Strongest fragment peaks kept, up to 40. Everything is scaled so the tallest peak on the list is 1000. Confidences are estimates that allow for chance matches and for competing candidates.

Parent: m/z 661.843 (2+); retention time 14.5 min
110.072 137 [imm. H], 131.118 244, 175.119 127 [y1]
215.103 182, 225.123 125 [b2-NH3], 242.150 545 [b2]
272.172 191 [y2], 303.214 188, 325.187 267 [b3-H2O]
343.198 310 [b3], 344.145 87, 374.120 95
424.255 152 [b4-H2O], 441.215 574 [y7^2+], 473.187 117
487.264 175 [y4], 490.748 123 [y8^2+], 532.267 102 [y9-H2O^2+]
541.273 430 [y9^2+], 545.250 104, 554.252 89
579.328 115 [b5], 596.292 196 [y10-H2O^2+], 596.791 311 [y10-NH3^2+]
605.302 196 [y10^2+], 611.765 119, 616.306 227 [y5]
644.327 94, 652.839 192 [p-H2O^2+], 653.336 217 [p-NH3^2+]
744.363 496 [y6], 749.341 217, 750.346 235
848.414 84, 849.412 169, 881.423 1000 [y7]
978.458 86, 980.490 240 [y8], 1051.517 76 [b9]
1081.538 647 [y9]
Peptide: IQTVHQETNPR
P(correct): 0.99
Could also be: nothing close
Theoretical neutral mass: 1321.6739 Da | Backbone bonds with an ion: 9 of 10 | Measured neutral mass: 1321.671 Da | Residues whose order the peaks leave open: T8-N9

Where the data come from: The sample comes from Methylocystis hydrogenophila. The sample: strain: SC2; material: cells. Digestion protease: trypsin. Instrument of acquisition: Q Exactive.